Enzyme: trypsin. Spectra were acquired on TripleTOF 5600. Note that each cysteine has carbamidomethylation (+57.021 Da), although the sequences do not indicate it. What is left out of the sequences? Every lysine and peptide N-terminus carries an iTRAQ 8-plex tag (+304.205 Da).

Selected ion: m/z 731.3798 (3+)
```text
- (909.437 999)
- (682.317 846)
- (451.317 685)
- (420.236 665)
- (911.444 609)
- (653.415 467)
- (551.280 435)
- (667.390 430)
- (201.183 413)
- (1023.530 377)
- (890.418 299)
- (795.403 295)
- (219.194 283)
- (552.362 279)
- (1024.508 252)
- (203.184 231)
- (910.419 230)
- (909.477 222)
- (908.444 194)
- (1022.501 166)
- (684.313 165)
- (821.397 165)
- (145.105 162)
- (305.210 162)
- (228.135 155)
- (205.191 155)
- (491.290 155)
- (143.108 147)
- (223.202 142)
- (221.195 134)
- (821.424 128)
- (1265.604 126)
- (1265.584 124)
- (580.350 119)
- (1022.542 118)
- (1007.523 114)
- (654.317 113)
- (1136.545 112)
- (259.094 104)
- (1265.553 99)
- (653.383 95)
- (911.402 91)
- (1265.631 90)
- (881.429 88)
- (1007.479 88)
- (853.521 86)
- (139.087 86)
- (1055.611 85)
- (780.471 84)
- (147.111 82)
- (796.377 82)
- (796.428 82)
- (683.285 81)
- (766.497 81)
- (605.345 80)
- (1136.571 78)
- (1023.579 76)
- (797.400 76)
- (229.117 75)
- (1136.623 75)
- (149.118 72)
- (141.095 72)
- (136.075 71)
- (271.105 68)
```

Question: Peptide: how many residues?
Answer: A total of 13 residues.

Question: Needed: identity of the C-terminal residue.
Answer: Lysine, i.e. K.

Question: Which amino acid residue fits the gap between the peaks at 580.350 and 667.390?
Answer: The spacing comes out at 87.040. That corresponds to serine (S), residue mass 87.032.

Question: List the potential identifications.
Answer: WNTDSVEEFLSEK
Confidence: 0.99

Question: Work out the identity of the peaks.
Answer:
- 305.21: whole tag
- 451.32: y1+
- 491.29: b1+
- 580.35: y2+
- 605.35: b2+
- 667.39: y3+
- 780.47: y4+
- 821.40: b4+
- 890.42: b5-H2O+
- 908.44: b5+
- 1007.52: b6+
- 1136.55: b7+
- 1265.60: b8+

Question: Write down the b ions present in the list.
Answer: b1, b2, b4, b5, b6, b7 and b8.

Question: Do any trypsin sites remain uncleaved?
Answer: No, none.

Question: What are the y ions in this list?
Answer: y1, y2, y3 and y4.

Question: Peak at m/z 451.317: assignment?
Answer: m/z 451.317 represents y1+, namely the last residue (K), charge 1+.